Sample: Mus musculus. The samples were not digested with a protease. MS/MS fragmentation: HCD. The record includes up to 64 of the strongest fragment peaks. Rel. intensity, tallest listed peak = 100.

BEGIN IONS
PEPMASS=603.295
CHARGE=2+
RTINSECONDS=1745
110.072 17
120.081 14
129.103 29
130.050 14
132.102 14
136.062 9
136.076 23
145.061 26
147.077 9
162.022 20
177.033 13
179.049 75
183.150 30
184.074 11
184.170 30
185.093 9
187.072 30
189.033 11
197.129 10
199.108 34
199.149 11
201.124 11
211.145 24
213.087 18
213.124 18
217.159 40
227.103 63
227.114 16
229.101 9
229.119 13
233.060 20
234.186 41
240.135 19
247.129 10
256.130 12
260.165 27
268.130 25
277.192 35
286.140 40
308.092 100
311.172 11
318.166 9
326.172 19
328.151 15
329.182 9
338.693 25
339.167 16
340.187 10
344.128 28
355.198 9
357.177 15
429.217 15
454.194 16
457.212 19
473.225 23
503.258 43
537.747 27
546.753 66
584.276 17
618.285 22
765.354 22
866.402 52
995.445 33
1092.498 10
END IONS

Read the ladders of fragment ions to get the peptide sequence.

Given a precursor m/z of 603.295 and a charge of 2+, the neutral mass equals 1204.575 Da.

y ladder from the C-terminus, baseline water + proton = 19.018:
y1 147.077: +128.059 = Q
y(n) 503.258: +356.181 = a gap, left open
y(n) 618.285: +115.027 = D
y(n) 765.354: +147.069 = F
y(n) 866.402: +101.048 = T
y(n) 995.445: +129.043 = E
y(n) 1092.498: +97.053 = P
End of the y ladder to MH+: 113.08 = L/I

The b series goes from the N-terminus, and its starting value is a proton (1.007):
b2 211.145: +210.138 = maybe L/I + P; order not shown
b3 340.187: +129.042 = E

The steps fix LPETFD{356.181}Q, where a mass stands for residues that they leave open. L = Leu or Ile.

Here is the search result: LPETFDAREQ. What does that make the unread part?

The gap of 356.181 is ARE, calculated 356.181.
Total: 1204.572 Da calculated, 1204.575 Da from the precursor.

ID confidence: confident, 99%
Explained peaks: 120.08 = imm. F, 130.05 = y1-NH3, 147.08 = y1, 183.15 = a2, 211.15 = b2, 328.15 = int(PET), 340.19 = b3, 503.26 = y4, 537.75 = y9-H2O²⁺, 546.75 = y9²⁺, 618.29 = y5, 765.35 = y6, 866.40 = y7, 995.45 = y8, 1092.50 = y9